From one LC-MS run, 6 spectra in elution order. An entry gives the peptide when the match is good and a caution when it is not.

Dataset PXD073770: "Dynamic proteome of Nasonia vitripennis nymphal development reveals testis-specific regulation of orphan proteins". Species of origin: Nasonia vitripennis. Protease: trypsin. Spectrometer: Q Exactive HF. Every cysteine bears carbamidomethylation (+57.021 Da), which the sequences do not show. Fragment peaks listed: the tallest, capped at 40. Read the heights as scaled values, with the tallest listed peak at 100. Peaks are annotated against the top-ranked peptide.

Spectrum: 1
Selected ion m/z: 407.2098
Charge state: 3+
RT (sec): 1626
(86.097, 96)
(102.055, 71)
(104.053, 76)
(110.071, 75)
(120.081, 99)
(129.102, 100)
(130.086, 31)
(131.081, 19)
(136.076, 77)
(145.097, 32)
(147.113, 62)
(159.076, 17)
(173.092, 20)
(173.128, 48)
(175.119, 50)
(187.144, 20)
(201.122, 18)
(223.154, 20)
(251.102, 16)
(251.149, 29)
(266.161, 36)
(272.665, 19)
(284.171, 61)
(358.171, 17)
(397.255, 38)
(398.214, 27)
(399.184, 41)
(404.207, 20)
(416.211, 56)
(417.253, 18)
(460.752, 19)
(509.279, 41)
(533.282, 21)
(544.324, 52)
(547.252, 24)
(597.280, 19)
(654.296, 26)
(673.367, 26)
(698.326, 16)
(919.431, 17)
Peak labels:
* 147.11 = y1
* 284.17 = y2
* 397.26 = y3
* 544.32 = y4
* 272.67 = y4^2
* 673.37 = y5
* 919.43 = y7
* 416.21 = b4
* 547.25 = b5
* 129.10 = y1-H2O
* 130.09 = y1-NH3
* 266.16 = y2-H2O
* 399.18 = b4-NH3
* 145.10 = int. TA-CO
* 173.09 = int. TA
* 223.15 = int. LH-CO
* 251.15 = int. LH
* 398.21 = int. FLH
* 86.10 = imm L/I
* 102.06 = imm E
* 104.05 = imm M
* 110.07 = imm H
* 120.08 = imm F
Top candidate: KTADMEFLHK
Certainty: 99%
Other candidates: none in contention
Modifications: none
Calculated monoisotopic mass: 1218.6067 Da
Intensity explained: 71%
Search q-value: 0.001
Neutral mass: 1218.608 Da
Residues the ladder does not order: K1-A3

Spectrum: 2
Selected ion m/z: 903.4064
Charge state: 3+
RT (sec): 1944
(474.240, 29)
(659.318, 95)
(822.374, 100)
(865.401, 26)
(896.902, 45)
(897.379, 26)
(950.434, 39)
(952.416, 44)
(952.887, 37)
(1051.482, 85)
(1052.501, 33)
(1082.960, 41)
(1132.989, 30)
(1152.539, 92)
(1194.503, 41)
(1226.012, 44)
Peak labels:
* 474.24 = y4
* 659.32 = y6
* 822.37 = y7
* 950.43 = y8
* 1051.48 = y9
* 1152.54 = y10
* 896.90 = y15^2
* 1132.99 = y19^2
* 1226.01 = y21^2
* 952.42 = y16-NH3^2
* 897.38 = b9-NH3
Top candidate: GVVDATNEQPM[+15.9949]HCVTTQYGQNGQR isolated at M+2
Certainty: 85%
Other candidates: none in contention
Modifications: oxidation on M11
Calculated monoisotopic mass: 2705.1922 Da
Intensity explained: 78%
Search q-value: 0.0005
Neutral mass: 2707.197 Da (M+2 peak)
Residues the ladder does not order: G1-V3, D4-A5, T6-Q9, P10-V14, G19-Q20, N21-R24

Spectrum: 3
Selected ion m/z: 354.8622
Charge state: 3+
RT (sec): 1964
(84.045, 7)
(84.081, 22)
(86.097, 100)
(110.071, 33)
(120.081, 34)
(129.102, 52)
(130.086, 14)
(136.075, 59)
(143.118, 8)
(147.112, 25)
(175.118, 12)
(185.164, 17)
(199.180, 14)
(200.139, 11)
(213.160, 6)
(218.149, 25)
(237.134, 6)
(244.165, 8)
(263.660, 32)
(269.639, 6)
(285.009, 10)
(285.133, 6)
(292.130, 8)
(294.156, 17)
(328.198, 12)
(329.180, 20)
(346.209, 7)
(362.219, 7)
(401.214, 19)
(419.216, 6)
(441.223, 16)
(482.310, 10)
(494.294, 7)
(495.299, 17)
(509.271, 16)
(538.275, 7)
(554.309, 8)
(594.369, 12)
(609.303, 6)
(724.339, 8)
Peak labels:
* 147.11 = y1
* 218.15 = y2
* 346.21 = y3
* 509.27 = y4
* 294.16 = b3
* 441.22 = b4
* 554.31 = b5
* 130.09 = y1-NH3
* 200.14 = y2-H2O
* 328.20 = y3-H2O
* 329.18 = y3-NH3
* 129.10 = a2
* 237.13 = int. VH
* 285.13 = int. HF
* 292.13 = int. YQ
* 84.05 = imm Q-NH3
* 84.08 = imm K-NH3
* 86.10 = imm L/I
* 110.07 = imm H
* 120.08 = imm F
* 136.08 = imm Y
Top candidate: GVHFIYQAK
Certainty: 99%
Other candidates: none in contention
Modifications: none
Calculated monoisotopic mass: 1061.5658 Da
Intensity explained: 70%
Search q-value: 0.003
Neutral mass: 1061.565 Da
Residues the ladder does not order: G1-H3

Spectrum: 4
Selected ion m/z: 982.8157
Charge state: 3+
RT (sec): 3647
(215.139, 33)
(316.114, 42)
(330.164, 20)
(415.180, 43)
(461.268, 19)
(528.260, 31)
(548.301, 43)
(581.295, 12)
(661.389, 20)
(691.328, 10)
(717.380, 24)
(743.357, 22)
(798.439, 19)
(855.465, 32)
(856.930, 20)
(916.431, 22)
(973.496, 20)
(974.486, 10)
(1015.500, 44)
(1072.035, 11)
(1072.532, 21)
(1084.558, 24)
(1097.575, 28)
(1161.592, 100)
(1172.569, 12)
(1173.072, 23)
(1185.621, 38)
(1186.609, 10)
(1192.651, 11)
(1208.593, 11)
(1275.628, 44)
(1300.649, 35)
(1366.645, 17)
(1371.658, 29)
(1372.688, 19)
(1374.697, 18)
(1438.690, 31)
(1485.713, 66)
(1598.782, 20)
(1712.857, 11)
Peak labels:
* 461.27 = y4
* 548.30 = y5
* 661.39 = y6
* 798.44 = y7
* 855.47 = y8
* 1084.56 = y10
* 1185.62 = y11
* 1300.65 = y12
* 1485.71 = y14
* 743.36 = y14^2
* 1598.78 = y15
* 1712.86 = y16
* 856.93 = y16^2
* 1015.50 = y19^2
* 1072.04 = y20^2
* 1172.57 = y22^2
* 215.14 = b2
* 330.16 = b3
* 916.43 = b9
* 1072.53 = y20^2+i
* 1173.07 = y22^2+i
Top candidate: TLDNSASNLGM[+15.9949]LNINADTTQGHISSNLK isolated at M+1
Certainty: 85%
Other candidates: TLDNSASN[+0.9840]LGM[+15.9949]LNINADTTQGHISSNLK, 10%
Deamidation and a 13C precursor both add about 1 Da.
Modifications: oxidation on M11
Calculated monoisotopic mass: 2944.4196 Da
Intensity explained: 52%
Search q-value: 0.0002
Neutral mass: 2945.425 Da (M+1 peak)
Residues the ladder does not order: T1-L2, N4-A6, S7-N8, G10-L12, N15-A16, T19-Q20, S25-K28

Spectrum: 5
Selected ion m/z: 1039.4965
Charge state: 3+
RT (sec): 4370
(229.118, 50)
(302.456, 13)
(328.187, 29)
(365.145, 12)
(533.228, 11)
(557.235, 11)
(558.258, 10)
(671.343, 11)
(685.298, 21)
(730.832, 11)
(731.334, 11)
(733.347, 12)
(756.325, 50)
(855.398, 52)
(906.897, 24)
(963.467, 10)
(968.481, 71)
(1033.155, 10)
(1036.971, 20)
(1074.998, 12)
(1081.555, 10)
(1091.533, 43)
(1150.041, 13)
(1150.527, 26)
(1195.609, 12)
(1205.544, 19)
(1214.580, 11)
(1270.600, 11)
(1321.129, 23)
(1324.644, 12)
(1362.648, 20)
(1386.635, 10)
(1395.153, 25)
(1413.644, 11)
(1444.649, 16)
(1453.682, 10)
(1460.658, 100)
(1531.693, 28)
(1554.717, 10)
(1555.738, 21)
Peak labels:
* 557.24 = y4
* 685.30 = y5
* 756.33 = y6
* 855.40 = y7
* 968.48 = y8
* 1081.56 = y9
* 1195.61 = y10
* 1324.64 = y11
* 1453.68 = y12
* 1554.72 = y13
* 1036.97 = y17^2
* 1150.53 = y19^2
* 1214.58 = y20^2
* 1395.15 = y23^2
* 1444.65 = y24^2
* 229.12 = b2
* 328.19 = b3
* 1075.00 = b18^2
* 1205.54 = y20-H2O^2
* 1386.64 = y23-NH3^2
* 558.26 = b5-H2O
* 671.34 = b6-H2O
Top candidate: DIVM[+15.9949]TLQNIHN[+0.9840]EHTEENIIVAQYCSK
Certainty: 75%
Other candidates: DIVM[+15.9949]TLQNIHNEHTEENIIVAQYCSK isolated at M+1, 10%; DIVM[+15.9949]TLQN[+0.9840]IHNEHTEENIIVAQYCSK, 5%
Deamidation and a 13C precursor both add about 1 Da.
Neutral mass: 3115.468 Da

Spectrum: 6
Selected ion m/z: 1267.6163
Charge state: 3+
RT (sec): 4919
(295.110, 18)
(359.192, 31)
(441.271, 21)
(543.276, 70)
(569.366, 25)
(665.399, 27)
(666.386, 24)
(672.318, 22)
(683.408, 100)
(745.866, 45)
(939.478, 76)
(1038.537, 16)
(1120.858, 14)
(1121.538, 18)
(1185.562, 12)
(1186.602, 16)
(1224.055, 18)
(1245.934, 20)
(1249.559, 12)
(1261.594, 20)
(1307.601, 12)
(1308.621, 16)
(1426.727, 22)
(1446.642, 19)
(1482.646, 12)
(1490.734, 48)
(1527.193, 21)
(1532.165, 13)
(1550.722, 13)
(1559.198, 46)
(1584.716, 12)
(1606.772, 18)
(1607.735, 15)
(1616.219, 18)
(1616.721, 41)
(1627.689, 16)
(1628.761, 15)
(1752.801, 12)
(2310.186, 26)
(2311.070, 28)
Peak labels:
* 359.19 = y3
* 543.28 = y5
* 672.32 = y6
* 939.48 = y9
* 1038.54 = y10
* 1185.56 = y11
* 1490.73 = y14
* 745.87 = y14^2
* 1752.80 = y16
* 1307.60 = y24^2
* 1559.20 = y28^2
* 1616.22 = y29^2
* 441.27 = b4
* 569.37 = b5
* 683.41 = b6
* 1186.60 = b10
* 1426.73 = y14-CH4SO
* 1550.72 = y28-NH3^2
* 1607.74 = y29-NH3^2
* 665.40 = b6-H2O
* 666.39 = b6-NH3
* 1245.93 = precursor-CH4SO^3
* 1261.59 = precursor-NH3^3
* 1616.72 = y29^2+i
Top candidate: LVLDKNPENYFTDVEQAAFDPAHM[+15.9949]VPGIEPSPDK isolated at M+1
Certainty: 85%
Other candidates: none in contention
Modifications: oxidation on M24
Calculated monoisotopic mass: 3798.8087 Da
Intensity explained: 73%
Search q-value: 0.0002
Neutral mass: 3799.827 Da (M+1 peak)
Residues the ladder does not order: L1-D4, P7-Y10, F11-A18, F19-D20, P21-H23, P26-I28, P30-S31, P32-K34